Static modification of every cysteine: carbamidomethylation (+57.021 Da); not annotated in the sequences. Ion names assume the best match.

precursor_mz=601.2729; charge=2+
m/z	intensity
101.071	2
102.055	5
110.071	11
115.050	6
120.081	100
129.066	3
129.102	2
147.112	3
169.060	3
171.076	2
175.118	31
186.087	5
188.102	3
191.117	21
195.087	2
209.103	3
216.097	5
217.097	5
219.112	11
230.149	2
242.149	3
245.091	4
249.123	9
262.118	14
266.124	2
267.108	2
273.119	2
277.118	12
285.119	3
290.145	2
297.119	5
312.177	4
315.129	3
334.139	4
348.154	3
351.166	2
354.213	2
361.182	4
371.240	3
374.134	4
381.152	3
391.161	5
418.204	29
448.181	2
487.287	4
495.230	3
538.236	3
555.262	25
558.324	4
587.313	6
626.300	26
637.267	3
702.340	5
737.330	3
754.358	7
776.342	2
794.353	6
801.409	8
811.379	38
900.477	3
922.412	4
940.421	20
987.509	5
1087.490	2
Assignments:
ion	m/z
imm(F)	120.081
y8	811.379
y1	175.118
y4	418.204
y6	626.300
y5	555.262
y9	940.421
b2	262.118
int. FE	277.118
imm(H)	110.071
int. FE-CO	249.123
y7	754.358
b1	115.050
y8-NH3	794.353
int. GQ	186.087
imm(E)	102.055
b3	391.161
int. EGQ-H2O	297.119
int. FEG	334.139
y9-H2O	922.412
y3	361.182
int. EGQ	315.129
int. AH	209.103
int. HGAD	381.152
y5-NH3	538.236
y7-NH3	737.330
int. GA	129.066
imm(Q)	101.071
y10	1087.490
int. HG	195.087
y2-NH3	273.119
int. AHG	266.124
y2	290.145
b4	448.181
Assignment: (+43.01)-AFEGQAHGADR
Assignment confidence: 99%
PTMs: carbamylation on the N-terminus; Backbone bonds with an ion: 10 of 10; Measured neutral mass: 1200.531 Da; Order not shown by the fragments: none

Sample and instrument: Source organism: Homo sapiens. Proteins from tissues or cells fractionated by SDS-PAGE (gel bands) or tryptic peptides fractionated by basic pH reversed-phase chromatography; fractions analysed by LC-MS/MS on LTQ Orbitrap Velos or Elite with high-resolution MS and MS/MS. Experimental condition: clinical group: histologically normal; time: adult; material: platelets; extract: basic reversed-phase peptide fractionation; method: basic reversed-phase fractionation, LTQ Orbitrap Velos; fraction: 08. Protein cleavage by trypsin. The spectra were recorded with HCD fragmentation.